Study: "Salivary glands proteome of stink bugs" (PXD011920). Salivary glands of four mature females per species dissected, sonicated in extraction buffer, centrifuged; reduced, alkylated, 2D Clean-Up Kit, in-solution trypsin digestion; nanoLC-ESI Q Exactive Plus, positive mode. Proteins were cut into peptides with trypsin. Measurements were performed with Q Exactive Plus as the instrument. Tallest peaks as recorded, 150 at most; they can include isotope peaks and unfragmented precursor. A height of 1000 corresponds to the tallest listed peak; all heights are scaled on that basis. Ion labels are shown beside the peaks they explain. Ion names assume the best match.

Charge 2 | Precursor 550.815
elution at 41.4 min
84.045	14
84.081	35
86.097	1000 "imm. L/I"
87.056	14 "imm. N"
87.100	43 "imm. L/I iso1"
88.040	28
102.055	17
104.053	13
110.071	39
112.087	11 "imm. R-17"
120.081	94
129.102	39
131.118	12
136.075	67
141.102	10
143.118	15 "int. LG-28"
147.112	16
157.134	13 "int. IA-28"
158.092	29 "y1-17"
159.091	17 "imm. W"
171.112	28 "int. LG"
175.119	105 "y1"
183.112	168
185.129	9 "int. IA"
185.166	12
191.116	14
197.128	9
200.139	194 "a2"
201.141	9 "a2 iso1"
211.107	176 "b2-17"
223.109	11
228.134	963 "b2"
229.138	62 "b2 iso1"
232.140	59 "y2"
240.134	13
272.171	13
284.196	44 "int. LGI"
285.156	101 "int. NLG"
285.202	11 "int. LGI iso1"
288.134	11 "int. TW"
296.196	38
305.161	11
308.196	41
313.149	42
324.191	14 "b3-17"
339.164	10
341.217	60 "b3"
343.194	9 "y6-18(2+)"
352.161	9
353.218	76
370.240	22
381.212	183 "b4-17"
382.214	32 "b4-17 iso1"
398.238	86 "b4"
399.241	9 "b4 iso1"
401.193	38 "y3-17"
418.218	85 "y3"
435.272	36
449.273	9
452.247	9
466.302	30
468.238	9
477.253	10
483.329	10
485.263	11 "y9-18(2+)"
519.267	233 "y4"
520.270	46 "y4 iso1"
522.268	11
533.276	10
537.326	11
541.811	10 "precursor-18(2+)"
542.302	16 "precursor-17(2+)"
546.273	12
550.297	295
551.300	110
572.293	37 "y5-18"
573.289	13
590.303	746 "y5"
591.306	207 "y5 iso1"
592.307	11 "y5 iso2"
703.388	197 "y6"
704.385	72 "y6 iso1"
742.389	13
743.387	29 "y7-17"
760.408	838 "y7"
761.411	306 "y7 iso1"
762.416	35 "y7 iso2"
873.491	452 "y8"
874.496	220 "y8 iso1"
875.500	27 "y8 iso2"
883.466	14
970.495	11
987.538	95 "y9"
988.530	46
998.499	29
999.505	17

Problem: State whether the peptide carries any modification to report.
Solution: Nope.

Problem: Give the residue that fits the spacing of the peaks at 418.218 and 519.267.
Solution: The residue matching the gap of 101.049 is threonine (T), residue mass 101.048.

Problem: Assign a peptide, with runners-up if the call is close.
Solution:
- LNLGIATWGR, probability 99%

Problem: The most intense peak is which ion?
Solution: The peak at m/z 86.097 is imm. L/I: the immonium ion of leucine or isoleucine.